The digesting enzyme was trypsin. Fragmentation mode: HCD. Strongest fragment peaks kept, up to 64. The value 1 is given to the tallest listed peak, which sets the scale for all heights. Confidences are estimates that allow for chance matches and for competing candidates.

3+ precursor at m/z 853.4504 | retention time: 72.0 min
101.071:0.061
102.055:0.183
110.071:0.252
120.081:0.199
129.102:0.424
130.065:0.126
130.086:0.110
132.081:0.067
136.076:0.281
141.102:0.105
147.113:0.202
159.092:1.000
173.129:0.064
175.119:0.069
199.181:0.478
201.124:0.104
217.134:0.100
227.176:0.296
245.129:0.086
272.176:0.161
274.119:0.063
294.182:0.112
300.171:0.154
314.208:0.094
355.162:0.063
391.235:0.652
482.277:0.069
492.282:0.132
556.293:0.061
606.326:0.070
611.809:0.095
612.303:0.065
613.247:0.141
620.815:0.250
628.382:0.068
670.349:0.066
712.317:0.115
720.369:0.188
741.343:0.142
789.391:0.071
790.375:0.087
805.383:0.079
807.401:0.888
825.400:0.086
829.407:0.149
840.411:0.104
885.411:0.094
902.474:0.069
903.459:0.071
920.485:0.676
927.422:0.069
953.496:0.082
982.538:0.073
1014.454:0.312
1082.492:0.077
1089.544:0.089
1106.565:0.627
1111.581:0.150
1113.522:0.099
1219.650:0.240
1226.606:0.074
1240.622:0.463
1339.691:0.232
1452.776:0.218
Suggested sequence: LLSWKPAGEEEVLWLSNNTPFK, firm
Mods: none | Precursor error: +3.0 ppm | Bonds covered: 16 of 21 | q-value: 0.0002 | Observed mass: 2557.329 Da | Cleavage: one end was not made by the enzyme
Explained peaks:
mz,ion
159.092,imm W
807.401,y7
920.485,y8
391.235,y3
1106.565,y9
199.181,a2
1240.622,b11
129.102,y1-H2O
227.176,b2
620.815,b11^2
1219.650,y10
1339.691,b12
1452.776,b13
147.113,y1
120.081,imm F
720.369,y6
102.055,imm E
272.176,internal LW-CO
300.171,internal LW
1111.581,b10
613.247,internal PAGEEE
492.282,y4
294.182,y2
130.086,y1-NH3
201.124,internal LS
217.134,internal PF-CO
611.809,b11-H2O^2
314.208,b3
1089.544,y9-NH3
790.375,y7-NH3
245.129,internal PF
982.538,b9
789.391,y7-H2O
903.459,y8-NH3
606.326,y5
902.474,y8-H2O
482.277,b4-H2O
628.382,b5
670.349,b12^2
612.303,b11-NH3^2
173.129,internal LS-CO
355.162,internal PAGE
274.119,internal SW
556.293,b10^2